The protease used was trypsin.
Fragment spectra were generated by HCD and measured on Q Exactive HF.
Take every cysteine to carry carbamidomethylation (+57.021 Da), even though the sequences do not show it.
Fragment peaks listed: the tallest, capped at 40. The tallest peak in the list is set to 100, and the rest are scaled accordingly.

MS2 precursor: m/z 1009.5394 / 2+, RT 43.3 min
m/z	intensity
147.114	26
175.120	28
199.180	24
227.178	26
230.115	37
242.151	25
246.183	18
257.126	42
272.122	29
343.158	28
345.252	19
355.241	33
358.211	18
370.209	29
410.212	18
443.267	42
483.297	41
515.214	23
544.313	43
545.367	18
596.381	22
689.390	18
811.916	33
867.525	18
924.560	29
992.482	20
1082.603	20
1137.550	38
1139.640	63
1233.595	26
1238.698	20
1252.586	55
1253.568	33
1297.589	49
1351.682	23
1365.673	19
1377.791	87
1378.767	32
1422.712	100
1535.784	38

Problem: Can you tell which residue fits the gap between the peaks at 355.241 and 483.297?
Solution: The gap amounts to 128.056; the matching residue is glutamine (Q) at residue mass 128.059.

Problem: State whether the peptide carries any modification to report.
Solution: No, none.

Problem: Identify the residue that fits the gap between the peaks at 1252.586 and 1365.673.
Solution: The residue mass of leucine or isoleucine (L/I) is 113.084, which matches the gap of 113.087.

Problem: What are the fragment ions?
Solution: 147.114 (y1) | 246.183 (y2) | 345.252 (y3) | 545.367 (y5) | 1137.550 (y10) | 1252.586 (y11) | 1365.673 (y12) | 1422.712 (y13) | 1535.784 (y14) | 227.178 (b2) | 355.241 (b3) | 483.297 (b4) | 596.381 (b5) | 199.180 (a2) | 370.209 (internal-LQQ)

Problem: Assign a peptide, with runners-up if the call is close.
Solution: ILQQLGLDSTCEDSIVVK (almost certain, 99%)

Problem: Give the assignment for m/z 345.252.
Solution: At m/z 345.252 the ion is y3, which denotes the last 3 residues (VVK), charge 1+.

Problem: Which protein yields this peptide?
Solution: Hexokinase HKDC1 (HKDC1, Q2TB90), residues 802 to 819.

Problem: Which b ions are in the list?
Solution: b2, b3, b4 and b5.